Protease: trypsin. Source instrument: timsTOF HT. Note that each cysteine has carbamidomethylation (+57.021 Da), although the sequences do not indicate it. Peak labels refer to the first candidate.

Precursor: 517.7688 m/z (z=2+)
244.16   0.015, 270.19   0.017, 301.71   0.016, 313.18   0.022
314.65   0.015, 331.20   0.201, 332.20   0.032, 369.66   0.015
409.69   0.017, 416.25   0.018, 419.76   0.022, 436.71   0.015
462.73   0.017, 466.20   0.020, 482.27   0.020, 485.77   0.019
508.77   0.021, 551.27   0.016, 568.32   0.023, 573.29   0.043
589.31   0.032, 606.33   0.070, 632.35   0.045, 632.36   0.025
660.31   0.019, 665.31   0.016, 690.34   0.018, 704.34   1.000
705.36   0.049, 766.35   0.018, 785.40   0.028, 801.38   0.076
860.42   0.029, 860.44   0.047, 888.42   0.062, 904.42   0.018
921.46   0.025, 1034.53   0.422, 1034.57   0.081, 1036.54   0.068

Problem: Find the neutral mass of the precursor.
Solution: Neutral mass: 1033.523 Da; formula: (m/z − 1.00728) × 2.

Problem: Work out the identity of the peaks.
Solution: y3 +PSK at 331.20, y8 at 921.46, b2 +IR at 270.19, b5 +MST at 589.31, b6 +D at 704.34, b7 +P at 801.38, b8 +S at 888.42, y8-17 at 904.42, a8 at 860.42, parent-18^2 at 508.77, parent at 1034.53

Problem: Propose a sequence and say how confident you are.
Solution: IRMSTDPSK 99%

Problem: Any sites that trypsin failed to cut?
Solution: 1, located after R2.

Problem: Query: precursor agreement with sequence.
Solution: A theoretical m/z of 517.7686 puts the error at +0.4 ppm.